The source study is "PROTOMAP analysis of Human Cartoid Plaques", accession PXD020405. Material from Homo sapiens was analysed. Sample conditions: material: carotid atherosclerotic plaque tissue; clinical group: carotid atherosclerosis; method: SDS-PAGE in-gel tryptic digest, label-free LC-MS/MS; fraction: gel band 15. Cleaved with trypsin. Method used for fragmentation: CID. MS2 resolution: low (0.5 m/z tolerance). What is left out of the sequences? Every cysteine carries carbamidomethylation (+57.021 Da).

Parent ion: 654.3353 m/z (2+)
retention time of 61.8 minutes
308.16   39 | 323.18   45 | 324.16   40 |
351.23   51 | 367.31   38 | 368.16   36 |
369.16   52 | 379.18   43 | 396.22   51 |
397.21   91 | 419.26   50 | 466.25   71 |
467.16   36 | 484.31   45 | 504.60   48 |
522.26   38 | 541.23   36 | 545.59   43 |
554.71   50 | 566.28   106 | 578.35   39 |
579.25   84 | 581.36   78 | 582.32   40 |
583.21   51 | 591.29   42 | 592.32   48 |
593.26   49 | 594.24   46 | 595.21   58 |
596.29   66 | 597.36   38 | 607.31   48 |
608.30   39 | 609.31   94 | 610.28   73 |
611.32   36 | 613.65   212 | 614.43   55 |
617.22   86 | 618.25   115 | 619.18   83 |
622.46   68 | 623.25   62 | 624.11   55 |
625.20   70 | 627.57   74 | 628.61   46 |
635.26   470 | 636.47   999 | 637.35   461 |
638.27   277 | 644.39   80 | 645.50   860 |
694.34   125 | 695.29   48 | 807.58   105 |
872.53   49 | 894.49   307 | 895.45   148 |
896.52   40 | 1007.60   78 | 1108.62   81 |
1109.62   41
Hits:
1. QATISLQM[Oxidation]GTNK - 99%
Modifications: oxidation on M8
Monoisotopic mass: 1306.6551 Da
Mass error: +0.7 ppm
Backbone bonds with an ion: 7 of 11
Source protein: Calponin-1 (CNN1, P51911)
Organism: Homo sapiens
Residues the ladder does not order: Q1-A2, G9-K12
Identified fragments: 396.22 = b4-H2O, 397.21 = b4-NH3, 419.26 = y4, 484.31 = b5-NH3, 566.28 = y5, 614.43 = b6, 645.50 = precursor-H2O++, 694.34 = y6, 695.29 = y6 isotope, 807.58 = y7, 872.53 = b8-NH3, 894.49 = y8, 895.45 = y8 isotope, 1007.60 = y9, 1108.62 = y10, 1109.62 = y10 isotope